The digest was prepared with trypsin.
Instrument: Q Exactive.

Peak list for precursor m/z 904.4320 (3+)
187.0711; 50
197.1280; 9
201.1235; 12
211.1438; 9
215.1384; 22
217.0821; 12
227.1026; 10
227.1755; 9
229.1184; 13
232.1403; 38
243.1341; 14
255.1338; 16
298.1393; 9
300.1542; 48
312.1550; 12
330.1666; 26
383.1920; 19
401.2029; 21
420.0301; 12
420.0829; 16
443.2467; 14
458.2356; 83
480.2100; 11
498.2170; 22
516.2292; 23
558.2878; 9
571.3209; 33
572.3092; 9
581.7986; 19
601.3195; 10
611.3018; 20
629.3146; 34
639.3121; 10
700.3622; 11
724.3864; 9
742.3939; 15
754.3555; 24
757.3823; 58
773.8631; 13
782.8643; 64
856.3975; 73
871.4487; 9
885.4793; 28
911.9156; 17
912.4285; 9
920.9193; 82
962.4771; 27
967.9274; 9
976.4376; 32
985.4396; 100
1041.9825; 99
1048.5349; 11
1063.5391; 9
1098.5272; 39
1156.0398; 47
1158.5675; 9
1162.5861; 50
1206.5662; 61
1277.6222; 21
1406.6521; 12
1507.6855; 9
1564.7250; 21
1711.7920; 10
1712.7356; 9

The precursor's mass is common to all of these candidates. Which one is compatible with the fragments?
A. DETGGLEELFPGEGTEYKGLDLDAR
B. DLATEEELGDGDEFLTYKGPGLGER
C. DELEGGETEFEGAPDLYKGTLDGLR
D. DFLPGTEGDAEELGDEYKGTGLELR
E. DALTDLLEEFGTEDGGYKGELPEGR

Candidate E, DALTDLLEEFGTEDGGYKGELPEGR. Matched b and y ions by option: 0 for A, 6 for B, 0 for C, 0 for D and 31 for E.

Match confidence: secure
Annotated peaks:
b2	187.0711
int(LT-H2O)	197.1280
int(DL-CO)	201.1235
int(LP)	211.1438
int(LT)	215.1384
int(TD)	217.0821
int(PE)	227.1026
int(LL)	227.1755
int(DL)	229.1184
y2	232.1403
int(LE)	243.1341
b3	300.1542
int(LTD-H2O)	312.1550
int(LTD)	330.1666
b4-H2O	383.1920
b4	401.2029
y8²⁺	443.2467
y4	458.2356
b5-H2O	498.2170
b5	516.2292
y5	571.3209
y11²⁺	581.7986
a6	601.3195
b6-H2O	611.3018
b6	629.3146
y12²⁺	639.3121
y6	700.3622
b7-H2O	724.3864
b7	742.3939
y14²⁺	754.3555
y7	757.3823
y15-H2O²⁺	773.8631
y15²⁺	782.8643
y16²⁺	856.3975
b8	871.4487
y8	885.4793
y17-H2O²⁺	911.9156
y17²⁺	920.9193
y18-H2O²⁺	976.4376
y18²⁺	985.4396
y19²⁺	1041.9825
y9	1048.5349
y20²⁺	1098.5272
y21²⁺	1156.0398
y11	1162.5861
y22²⁺	1206.5662
y12	1277.6222
y13	1406.6521
y15	1564.7250
y16	1711.7920